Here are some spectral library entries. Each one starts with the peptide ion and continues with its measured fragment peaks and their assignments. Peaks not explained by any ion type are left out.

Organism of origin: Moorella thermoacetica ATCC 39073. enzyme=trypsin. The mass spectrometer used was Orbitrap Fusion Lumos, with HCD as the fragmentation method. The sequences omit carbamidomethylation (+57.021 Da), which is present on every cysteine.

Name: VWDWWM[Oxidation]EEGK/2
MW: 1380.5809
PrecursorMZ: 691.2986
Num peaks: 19
159.0919 60 imm W
204.1344 28 y2
258.1607 82 a2
286.1552 45 b2
315.1672 11 y3-H2O
333.1754 18 y3
401.1824 35 b3
444.2086 15 y4-H2O
462.2183 21 y4
488.1951 21 internal WDW
545.2592 25 y5-CH4SO
609.2588 28 y5
731.3381 41 y6-CH4SO
795.3327 53 y6
981.4163 42 y7
1032.4430 91 y8-CH4SO
1096.4382 100 y8
1218.5184 12 y9-CH4SO
1282.5269 13 y9
Probability: 99%

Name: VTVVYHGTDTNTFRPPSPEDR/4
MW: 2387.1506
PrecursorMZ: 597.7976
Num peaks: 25
110.0715 15 imm H
136.0757 19 imm Y
173.1286 53 a2
175.1191 39 y1
201.1235 50 b2
290.1462 67 y2
300.1943 10 b3
362.2076 87 internal VVY
601.3048 10 y10++
609.6195 53 y16+++
658.3181 15 y11++
663.9739 20 y17+++
696.9939 14 y18+++
708.8481 29 y12++
730.0209 23 y19+++
730.3546 34 y19+++ isotope
763.7024 18 y20+++
764.0370 29 y20+++ isotope
797.3806 27 y7
816.8868 13 y14++
836.8897 15 y15-NH3++
845.3961 100 y15++
905.4088 11 y16-NH3++
913.9244 35 y16++
995.4562 24 y17++
Probability: 99%

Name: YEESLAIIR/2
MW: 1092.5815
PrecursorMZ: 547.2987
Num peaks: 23
136.0760 59 imm Y
157.1340 1 internal LA-CO
173.1287 1 internal SL-CO
175.1192 11 y1
183.1134 1 internal SL-H2O
185.1282 1 internal LA
201.1241 2 internal SL
265.1185 52 a2
271.1767 2 y2-NH3
272.1631 1 internal SLA
288.2037 7 y2
293.1135 29 b2
384.2615 1 y3-NH3
401.2883 8 y3
422.1561 4 b3
472.3247 24 y4
491.1768 2 b4-H2O
585.4091 13 y5
672.4413 40 y6
783.4727 9 y7-H2O
801.4836 100 y7
912.5171 8 y8-H2O
930.5262 30 y8
Probability: 99%

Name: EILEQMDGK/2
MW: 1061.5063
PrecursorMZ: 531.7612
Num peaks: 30
129.1026 7 y1-H2O
147.1129 4 y1
186.1241 4 y2-H2O
204.1346 31 y2
215.1393 100 a2
225.1235 7 b2-H2O
240.0980 7 internal EQ-H2O
243.1341 40 b2
258.1077 5 internal EQ
301.1507 3 y3-H2O
319.1614 25 y3
338.2078 14 b3-H2O
353.1818 2 internal LEQ-H2O
356.2186 2 b3
371.1914 11 internal LEQ
375.1337 5 internal QMD
401.6922 2 y7-H2O++
410.6961 6 y7++
432.1913 2 y4-H2O
450.2019 31 y4
467.2488 4 b4-H2O
560.2504 14 y5-H2O
561.2345 29 y5-NH3
578.2606 40 y5
689.2893 27 y6-H2O
690.2821 3 y6-NH3
707.3029 67 y6
803.3596 2 y7-NH3
820.3873 91 y7
933.4661 2 y8
Probability: 99%